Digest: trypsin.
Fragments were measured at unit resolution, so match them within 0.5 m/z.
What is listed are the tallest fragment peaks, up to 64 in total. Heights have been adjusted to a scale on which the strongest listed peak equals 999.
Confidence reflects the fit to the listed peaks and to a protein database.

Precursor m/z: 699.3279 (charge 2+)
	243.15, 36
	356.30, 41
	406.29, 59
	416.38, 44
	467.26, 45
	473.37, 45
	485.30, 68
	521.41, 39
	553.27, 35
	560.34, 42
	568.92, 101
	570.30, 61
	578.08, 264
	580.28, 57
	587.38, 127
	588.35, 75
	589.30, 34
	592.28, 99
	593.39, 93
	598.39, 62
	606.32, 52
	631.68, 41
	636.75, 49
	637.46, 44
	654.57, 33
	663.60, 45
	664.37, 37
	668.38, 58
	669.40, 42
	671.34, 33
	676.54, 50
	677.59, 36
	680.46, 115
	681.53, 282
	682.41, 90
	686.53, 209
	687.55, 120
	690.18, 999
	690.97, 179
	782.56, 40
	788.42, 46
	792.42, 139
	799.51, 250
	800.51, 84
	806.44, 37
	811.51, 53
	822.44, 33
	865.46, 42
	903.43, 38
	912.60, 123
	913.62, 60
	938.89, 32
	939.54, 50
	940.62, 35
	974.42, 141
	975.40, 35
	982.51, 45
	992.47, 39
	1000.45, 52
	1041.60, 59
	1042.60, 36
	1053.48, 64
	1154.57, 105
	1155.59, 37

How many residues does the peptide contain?
Residues: 12.

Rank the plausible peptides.
GWTNFSLWGDSK
Match probability: 99%

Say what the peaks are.
406.29: y4 | 592.28: y5 | 792.42: y7 | 939.54: y8 | 1053.48: y9 | 1154.57: y10 | 578.08: y10(2+) | 606.32: b5 | 806.44: b7 | 992.47: b8 | 568.92: y10-H2O(2+) | 788.42: b7-H2O | 974.42: b8-H2O | 690.18: prec-H2O(2+) | 940.62: y8 isotope | 1155.59: y10 isotope

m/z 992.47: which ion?
m/z 992.47, ion b8, the first 8 residues (GWTNFSLW), charge 1+.

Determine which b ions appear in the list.
b5, b7 and b8.

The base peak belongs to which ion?
m/z 690.18 is identified as prec-H2O(2+), representing the whole peptide after loss of water.